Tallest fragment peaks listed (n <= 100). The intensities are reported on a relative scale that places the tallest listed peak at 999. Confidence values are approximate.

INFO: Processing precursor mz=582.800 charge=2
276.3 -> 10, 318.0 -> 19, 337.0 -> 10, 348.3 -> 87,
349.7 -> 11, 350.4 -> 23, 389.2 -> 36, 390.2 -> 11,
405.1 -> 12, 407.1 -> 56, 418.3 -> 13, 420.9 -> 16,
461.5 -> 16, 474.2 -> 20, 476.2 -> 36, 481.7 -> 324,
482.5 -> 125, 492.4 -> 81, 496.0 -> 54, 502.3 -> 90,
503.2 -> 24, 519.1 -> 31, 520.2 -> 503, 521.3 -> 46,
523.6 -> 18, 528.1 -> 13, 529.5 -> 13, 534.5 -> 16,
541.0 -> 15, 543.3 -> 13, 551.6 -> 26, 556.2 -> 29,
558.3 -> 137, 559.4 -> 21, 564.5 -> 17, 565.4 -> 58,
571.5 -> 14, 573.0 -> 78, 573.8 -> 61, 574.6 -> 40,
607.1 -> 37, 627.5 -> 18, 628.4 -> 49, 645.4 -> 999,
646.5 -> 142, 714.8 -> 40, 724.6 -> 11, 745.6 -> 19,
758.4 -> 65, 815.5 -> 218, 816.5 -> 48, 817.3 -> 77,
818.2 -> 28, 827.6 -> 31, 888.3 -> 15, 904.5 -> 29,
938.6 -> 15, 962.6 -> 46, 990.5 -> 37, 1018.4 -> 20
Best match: SDFGISPISNK [near certain]
Formula: C51H81N13O18; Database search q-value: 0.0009; Protein match: Tyrosinase copper-binding domain-containing protein (M408DRAFT_291746, A0A0C3ASP0); Position in protein: 111-121; Taxon: Serendipita vermifera; Observed mass: 1163.585 Da
Peak assignments: y3 at 348.3; b4-H2O at 389.2; b4-H2O+i at 390.2; b4 at 407.1; y9^2 at 481.7; a5 at 492.4; b5-H2O at 502.3; b5-H2O+i at 503.2; b5 at 520.2; b5+i at 521.3; y5 at 558.3; y5+i at 559.4; b6 at 607.1; y6-NH3 at 628.4; y6 at 645.4; y6+i at 646.5; y7 at 758.4; y8 at 815.5; y8+i at 816.5; b8 at 817.3; b8+i at 818.2; b9 at 904.5; y9 at 962.6; a10 at 990.5

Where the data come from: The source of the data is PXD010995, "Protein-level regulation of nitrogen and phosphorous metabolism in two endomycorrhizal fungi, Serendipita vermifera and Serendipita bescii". This one is from Serendipita vermifera MAFF 305830. Recorded for this sample: method: 2D LC-MS/MS, LTQ Orbitrap. Peptides were generated by digestion with trypsin. Expect fragment mass errors of up to 0.5 m/z.